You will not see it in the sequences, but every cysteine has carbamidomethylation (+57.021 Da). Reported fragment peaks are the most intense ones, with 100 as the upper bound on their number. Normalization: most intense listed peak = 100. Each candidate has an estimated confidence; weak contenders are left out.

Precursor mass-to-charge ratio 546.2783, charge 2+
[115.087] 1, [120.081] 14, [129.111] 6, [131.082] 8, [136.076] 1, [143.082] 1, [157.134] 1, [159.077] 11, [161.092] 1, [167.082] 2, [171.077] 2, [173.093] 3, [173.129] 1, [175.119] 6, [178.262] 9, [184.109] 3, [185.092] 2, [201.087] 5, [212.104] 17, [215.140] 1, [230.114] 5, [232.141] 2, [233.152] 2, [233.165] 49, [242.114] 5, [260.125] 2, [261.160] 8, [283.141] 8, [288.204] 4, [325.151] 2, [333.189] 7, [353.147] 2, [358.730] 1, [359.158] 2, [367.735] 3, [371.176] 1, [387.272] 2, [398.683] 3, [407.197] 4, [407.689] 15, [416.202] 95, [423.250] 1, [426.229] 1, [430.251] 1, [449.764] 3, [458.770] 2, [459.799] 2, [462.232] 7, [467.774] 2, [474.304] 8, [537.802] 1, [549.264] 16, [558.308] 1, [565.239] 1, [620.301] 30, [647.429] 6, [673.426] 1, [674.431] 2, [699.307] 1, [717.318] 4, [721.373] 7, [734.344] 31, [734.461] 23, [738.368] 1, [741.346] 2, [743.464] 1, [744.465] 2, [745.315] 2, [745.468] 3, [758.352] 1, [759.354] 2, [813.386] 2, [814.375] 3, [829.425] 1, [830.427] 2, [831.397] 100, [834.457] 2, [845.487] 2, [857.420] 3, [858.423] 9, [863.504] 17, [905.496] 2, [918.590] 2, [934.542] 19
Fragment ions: 831.397 y8, 416.202 y8 2+, 233.165 a2, 734.344 y7, 620.301 y6, 212.104 int PN, 549.264 y5, 407.689 y8-NH3 2+, 120.081 imm. F, 159.077 int AS, 261.160 b2, 283.141 int PNA, 131.082 int AS-CO, 462.232 y4, 333.189 y3, 175.119 y1, 407.197 y8-H2O 2+, 717.318 y7-NH3, 814.375 y8-NH3, 184.109 int PN-CO, 232.141 y2, 813.386 y8-H2O
Rank 1: FIPNASETGR - 0.99
Share of listed intensity explained: 68%
Protein: Phosphoenolpyruvate carboxykinase (ATP) (pckA, Q2KE66)
Species: Rhizobium etli
Measured neutral mass: 1090.542 Da
Cleavage: one end was not made by the enzyme
Order not fixed by the main ion series: F1-I2

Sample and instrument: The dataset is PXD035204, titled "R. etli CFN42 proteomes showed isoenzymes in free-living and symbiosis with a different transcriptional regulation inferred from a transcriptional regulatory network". The sample was taken from Rhizobium etli CFN 42. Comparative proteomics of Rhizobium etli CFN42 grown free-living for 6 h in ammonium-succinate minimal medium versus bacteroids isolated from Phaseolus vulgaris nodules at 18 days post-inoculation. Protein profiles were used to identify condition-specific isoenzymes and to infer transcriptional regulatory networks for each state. Sample conditions: strain: CFN42; material: free-living cells; setting: free-living culture; time: 6 h growth; medium: minimal medium with ammonium chloride and succinate. Digestion: trypsin. Mass spectrometer: LTQ. Fragmentation method: HCD.